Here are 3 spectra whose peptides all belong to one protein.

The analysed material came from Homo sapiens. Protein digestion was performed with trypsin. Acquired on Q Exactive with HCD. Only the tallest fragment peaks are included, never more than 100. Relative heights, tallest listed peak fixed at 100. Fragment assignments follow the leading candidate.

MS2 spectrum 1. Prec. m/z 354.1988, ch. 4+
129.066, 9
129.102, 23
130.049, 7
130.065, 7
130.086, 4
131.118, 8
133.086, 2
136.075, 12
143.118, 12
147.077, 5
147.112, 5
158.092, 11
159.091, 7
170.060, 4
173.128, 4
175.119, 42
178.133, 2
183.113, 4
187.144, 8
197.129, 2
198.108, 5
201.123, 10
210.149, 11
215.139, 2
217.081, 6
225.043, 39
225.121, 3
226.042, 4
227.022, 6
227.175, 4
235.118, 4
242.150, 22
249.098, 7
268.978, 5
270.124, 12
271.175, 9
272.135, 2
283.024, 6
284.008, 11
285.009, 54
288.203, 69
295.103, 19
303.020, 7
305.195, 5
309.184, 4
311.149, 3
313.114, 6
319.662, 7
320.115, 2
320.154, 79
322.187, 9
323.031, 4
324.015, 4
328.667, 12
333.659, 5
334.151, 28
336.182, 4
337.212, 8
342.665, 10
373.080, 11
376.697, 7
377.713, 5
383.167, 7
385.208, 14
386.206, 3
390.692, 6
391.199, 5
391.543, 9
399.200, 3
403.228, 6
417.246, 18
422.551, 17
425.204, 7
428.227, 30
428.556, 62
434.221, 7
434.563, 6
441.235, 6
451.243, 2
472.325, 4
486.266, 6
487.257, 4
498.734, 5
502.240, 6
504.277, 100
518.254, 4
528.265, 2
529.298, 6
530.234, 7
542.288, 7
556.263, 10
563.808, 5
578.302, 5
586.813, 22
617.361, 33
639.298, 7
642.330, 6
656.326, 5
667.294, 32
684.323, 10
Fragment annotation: 175.12 is y1 +R; 288.20 is y2 +I; 417.25 is y3 +E; 504.28 is y4 +S; 617.36 is y5 +L; 309.18 is y5^2; 377.71 is y6^2 +H; 451.24 is y7^2 +F; 529.30 is y8^2 +R; 586.81 is y9^2 +D; 391.54 is y9^3; 242.15 is b2 +IQ; 158.09 is y1-NH3; 271.18 is y2-NH3; 486.27 is y4-H2O; 578.30 is y9-NH3^2; 225.12 is b2-NH3; 642.33 is b5-H2O; 390.69 is b6-NH3^2; 441.24 is internal-RFH; 556.26 is internal-DRFH
Best match: IQDRFHLSEIR
How sure: 99%
Runners-up: none in contention

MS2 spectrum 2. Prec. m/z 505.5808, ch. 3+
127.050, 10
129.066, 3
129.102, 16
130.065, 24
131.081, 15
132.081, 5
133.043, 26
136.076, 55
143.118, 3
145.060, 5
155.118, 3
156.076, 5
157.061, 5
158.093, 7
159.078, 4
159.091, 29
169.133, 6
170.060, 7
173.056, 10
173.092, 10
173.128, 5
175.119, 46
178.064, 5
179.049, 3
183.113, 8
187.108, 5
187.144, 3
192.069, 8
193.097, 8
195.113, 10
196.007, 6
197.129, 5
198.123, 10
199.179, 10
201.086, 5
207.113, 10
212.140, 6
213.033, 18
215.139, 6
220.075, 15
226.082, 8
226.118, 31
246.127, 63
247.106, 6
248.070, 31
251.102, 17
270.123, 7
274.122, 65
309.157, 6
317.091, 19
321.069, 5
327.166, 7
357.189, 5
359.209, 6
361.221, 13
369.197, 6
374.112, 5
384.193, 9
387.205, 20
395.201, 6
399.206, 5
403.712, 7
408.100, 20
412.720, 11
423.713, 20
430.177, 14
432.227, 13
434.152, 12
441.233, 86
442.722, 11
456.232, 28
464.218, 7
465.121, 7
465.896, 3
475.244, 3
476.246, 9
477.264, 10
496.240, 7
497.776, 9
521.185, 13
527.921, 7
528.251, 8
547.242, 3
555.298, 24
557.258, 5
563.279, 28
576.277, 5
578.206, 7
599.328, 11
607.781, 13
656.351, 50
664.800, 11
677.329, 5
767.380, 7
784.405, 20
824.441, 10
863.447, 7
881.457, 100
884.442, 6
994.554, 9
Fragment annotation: 175.12 is y1 +R; 369.20 is y2 +H[Carbamidomethyl]; 456.23 is y3 +S; 555.30 is y4 +V; 656.35 is y5 +T; 784.41 is y6 +Q; 881.46 is y7 +P; 441.23 is y7^2; 994.55 is y8 +I; 497.78 is y8^2; 248.07 is b2 +SC[Carbamidomethyl]; 408.10 is b3 +C[Carbamidomethyl]; 521.19 is b4 +L; 158.09 is y1-NH3; 767.38 is y6-NH3; 384.19 is y6-NH3^2; 863.45 is y7-H2O; 432.23 is y7-H2O^2; 220.08 is a2; 309.16 is internal-PQT-H2O; 327.17 is internal-PQT; 387.21 is internal-C[Carbamidomethyl]LI; 434.15 is internal-C[Carbamidomethyl]C[Carbamidomethyl]L; 133.04 is immonium C(cam)
Best match: SC[Carbamidomethyl]C[Carbamidomethyl]LIPQTVSH[Carbamidomethyl]R
How sure: 90%
Runners-up: none in contention

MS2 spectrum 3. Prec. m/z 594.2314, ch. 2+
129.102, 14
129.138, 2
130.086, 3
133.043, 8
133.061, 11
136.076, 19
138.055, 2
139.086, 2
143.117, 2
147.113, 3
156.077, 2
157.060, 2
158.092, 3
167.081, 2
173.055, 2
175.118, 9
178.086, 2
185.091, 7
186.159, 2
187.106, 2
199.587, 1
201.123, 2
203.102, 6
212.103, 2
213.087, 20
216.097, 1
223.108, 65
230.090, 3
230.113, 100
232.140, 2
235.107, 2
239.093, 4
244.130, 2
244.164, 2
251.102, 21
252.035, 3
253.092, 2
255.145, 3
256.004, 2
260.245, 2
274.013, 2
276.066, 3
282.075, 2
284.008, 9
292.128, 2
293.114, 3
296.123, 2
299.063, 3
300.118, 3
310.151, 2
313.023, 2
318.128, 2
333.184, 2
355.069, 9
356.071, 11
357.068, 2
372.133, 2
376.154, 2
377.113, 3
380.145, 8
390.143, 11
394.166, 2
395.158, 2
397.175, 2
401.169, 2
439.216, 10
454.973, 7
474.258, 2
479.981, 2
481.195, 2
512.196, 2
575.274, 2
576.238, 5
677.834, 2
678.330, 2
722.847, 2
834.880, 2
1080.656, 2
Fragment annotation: 133.06 is y1 +N; 230.11 is y2 +P; 390.14 is y3 +C[Carbamidomethyl]; 251.10 is b2 +SY; 380.15 is b3 +E; 481.20 is b4 +T; 212.10 is y2-H2O; 213.09 is y2-NH3; 372.13 is y3-H2O; 223.11 is a2; 185.09 is internal-TT-H2O; 203.10 is internal-TT; 276.07 is internal-DC[Carbamidomethyl]; 293.11 is internal-YE; 300.12 is internal-TTD-H2O; 318.13 is internal-TTD; 377.11 is internal-TDC[Carbamidomethyl]; 133.04 is immonium C(cam); 136.08 is immonium Y
Best match: SYETTTDC[Carbamidomethyl]PN
How sure: 99%
Runners-up: none in contention

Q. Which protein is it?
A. Gamma-crystallin C (CRYGC, P07315).

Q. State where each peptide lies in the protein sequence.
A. SYETTTDCPN (16-25), SCCLIPQTVSHR (78-89), IQDRFHLSEIR (112-122).

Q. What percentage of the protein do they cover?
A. 33 of 174 amino acid residues (19%).